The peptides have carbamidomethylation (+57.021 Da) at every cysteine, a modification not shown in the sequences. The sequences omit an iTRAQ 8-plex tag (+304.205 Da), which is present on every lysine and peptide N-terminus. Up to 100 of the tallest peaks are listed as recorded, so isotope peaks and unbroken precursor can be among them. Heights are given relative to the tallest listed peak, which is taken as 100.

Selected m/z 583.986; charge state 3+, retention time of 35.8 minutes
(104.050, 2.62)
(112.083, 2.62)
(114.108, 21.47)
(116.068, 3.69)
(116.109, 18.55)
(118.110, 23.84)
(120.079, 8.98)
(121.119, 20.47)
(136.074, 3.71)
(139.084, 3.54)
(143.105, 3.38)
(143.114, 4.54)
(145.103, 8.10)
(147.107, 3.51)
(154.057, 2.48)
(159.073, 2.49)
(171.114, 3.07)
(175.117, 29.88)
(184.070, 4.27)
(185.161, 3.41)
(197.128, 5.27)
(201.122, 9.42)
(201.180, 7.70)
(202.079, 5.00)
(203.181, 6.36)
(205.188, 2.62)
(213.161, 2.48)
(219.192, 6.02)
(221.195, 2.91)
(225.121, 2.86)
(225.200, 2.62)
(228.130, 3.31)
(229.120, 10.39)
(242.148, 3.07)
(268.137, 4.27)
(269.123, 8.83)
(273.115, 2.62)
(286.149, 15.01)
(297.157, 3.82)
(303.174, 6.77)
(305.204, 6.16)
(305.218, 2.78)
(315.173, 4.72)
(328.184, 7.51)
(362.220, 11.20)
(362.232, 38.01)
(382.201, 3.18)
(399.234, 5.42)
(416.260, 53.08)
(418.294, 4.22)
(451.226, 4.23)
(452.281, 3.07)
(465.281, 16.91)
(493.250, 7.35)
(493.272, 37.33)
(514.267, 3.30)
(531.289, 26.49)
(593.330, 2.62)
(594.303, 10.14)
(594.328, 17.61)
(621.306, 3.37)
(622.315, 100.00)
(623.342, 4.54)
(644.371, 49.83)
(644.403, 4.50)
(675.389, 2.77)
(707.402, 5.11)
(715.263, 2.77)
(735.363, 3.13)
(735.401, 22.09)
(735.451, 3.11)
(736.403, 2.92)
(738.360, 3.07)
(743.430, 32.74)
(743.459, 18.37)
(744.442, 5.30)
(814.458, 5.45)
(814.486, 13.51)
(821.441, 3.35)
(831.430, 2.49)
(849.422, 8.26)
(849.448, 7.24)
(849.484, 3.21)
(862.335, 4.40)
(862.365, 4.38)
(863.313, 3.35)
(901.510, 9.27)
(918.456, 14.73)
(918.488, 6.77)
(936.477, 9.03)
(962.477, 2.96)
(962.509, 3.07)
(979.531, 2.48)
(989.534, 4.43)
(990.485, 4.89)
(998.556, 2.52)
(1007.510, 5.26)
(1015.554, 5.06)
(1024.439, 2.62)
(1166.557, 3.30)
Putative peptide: GMELNSAVLDIQR
Confidence: 0.99
Mods: only the fixed ones; Formula: C67[13C]7H128N21[15N]O24S; Calculated mass: 1748.9398 Da; Intensity explained: 69%; Cleavages seen: 12 of 12; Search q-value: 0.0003; From protein: SH3 domain-containing protein (NEBL, A0ABI7Y4Q7); Protein positions: 422-434; Measured neutral mass: 1748.936 Da; Order not shown by the fragments: none
Matched peaks: immonium M at 104.050, reporter ion at 114.108, reporter ion at 116.109, reporter ion at 118.110, reporter ion at 121.119, y(1) at 175.117, LD-CO internal at 201.122, VL internal at 213.161, LD internal at 229.120, IQ internal at 242.148, y(2)-NH3 at 286.149, y(2) at 303.174, VLD internal at 328.184, b(1) at 362.232, y(3)-NH3 at 399.234, y(3) at 416.260, a(2) at 465.281, b(2) at 493.272, y(4)-NH3 at 514.267, y(4) at 531.289, a(3) at 594.328, b(3) at 622.315, y(5) at 644.371, a(4) at 707.402, b(4) at 735.401, b(4) isotope at 736.403, y(6) at 743.430, y(7) at 814.486, a(5) at 821.441, b(5)-H2O at 831.430, b(5) at 849.448, y(8) at 901.510, b(6)-H2O at 918.456, b(6) at 936.477, b(7)-NH3 at 990.485, b(7) at 1007.510, y(9) at 1015.554

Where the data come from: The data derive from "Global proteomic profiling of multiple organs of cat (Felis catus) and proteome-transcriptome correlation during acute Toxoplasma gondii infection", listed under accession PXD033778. Sampled organism(s): Felis catus. Conditions of this sample: time: 7 days post-infection. For digestion, trypsin was used. Measurements were performed with TripleTOF 5600 as the instrument.